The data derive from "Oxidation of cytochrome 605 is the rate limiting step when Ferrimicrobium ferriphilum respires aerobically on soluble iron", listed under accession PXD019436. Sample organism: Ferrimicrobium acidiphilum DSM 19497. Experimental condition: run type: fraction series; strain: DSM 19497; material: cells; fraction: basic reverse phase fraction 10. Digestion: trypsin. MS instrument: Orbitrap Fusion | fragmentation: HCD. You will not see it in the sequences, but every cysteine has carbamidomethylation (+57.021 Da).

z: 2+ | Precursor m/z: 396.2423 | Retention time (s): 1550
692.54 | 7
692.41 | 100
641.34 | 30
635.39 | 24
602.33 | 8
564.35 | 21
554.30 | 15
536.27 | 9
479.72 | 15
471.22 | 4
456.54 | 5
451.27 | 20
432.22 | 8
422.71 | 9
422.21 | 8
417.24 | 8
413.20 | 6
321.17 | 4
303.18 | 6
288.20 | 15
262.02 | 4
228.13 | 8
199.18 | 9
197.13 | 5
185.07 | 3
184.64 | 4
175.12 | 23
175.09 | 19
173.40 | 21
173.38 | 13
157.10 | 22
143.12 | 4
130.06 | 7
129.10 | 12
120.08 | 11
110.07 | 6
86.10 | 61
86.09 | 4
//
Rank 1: VGALYLR - almost certain
Modified residues: none; Formula: C37H62N10O9; Precursor mass error: -0.1 ppm; Intensity explained: 55%; Bonds covered: 6 of 6; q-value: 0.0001; Measured neutral mass: 790.470 Da; Order taken from the database: none
Fragment matches: 86.10 [imm(L/I)], 129.10 [a2], 157.10 [b2], 175.12 [y1], 228.13 [b3], 288.20 [y2], 451.27 [y3], 564.35 [y4], 635.39 [y5], 692.41 [y6]